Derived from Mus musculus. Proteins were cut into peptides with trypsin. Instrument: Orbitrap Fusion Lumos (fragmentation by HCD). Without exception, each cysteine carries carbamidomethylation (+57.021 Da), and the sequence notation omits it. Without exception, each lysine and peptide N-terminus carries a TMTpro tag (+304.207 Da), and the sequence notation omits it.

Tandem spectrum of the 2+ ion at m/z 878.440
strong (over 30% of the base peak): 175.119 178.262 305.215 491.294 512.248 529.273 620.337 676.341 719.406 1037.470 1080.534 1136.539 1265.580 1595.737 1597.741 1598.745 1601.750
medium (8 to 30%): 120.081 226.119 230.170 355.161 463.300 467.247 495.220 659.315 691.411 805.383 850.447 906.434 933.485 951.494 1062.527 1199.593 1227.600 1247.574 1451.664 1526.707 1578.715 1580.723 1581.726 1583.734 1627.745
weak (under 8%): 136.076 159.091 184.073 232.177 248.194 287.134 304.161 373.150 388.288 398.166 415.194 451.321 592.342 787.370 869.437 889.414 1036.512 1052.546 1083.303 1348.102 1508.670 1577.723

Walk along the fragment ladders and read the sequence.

A precursor at m/z 878.440 with charge 2+ means a neutral mass of 1754.865 Da.

The y series goes from the C-terminus, and its starting value is water plus a proton (19.018):
y1 175.119: +156.101 = R
y2 304.161: +129.042 = E
y4 529.273: +225.112 = perhaps P + Q (order unknown)
y5 676.341: +147.068 = F
y6 805.383: +129.042 = E
y7 906.434: +101.051 = T
y8 1037.470: +131.036 = M
y9 1136.539: +99.069 = V
y10 1265.580: +129.041 = E
Last y ion to MH+: 490.29 = W with the terminal +304.21

b ladder as read from the N-terminus, with a proton (1.007) as the base:
b1 491.294: +490.287 = W with the terminal +304.21
b2 620.337: +129.043 = E
b3 719.406: +99.069 = V
b4 850.447: +131.041 = M
b5 951.494: +101.047 = T
b6 1080.534: +129.040 = E
b7 1227.600: +147.066 = F

What the steps support is WEVMTEF[225.112]ER; they leave the rest open.

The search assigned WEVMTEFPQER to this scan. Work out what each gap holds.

Gap 225.112 -> PQ (225.111)
Calculated mass 1754.862 Da; observed 1754.865 Da.

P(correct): 0.99
Explained peaks: y5 676.341; y1 175.119; b2 620.337; y4 529.273; y9 1136.539; y4-NH3 512.248; b3 719.406; y10 1265.580; b6 1080.534; y8 1037.470; b1 491.294; intact tag 305.215; int(PQ) 226.119; b4 850.447; a1 463.300; y7 906.434; b7 1227.600; b6-H2O 1062.527; int(PQE) 355.161; y5-NH3 659.315; immonium F 120.081; b5 951.494; y6 805.383; a3 691.411; y10-H2O 1247.574; b5-H2O 933.485; y3-NH3 415.194; y2-NH3 287.134; immonium W 159.091; a6 1052.546; a2 592.342; y2 304.161; y6-H2O 787.370; prec-H2O^2+ 869.437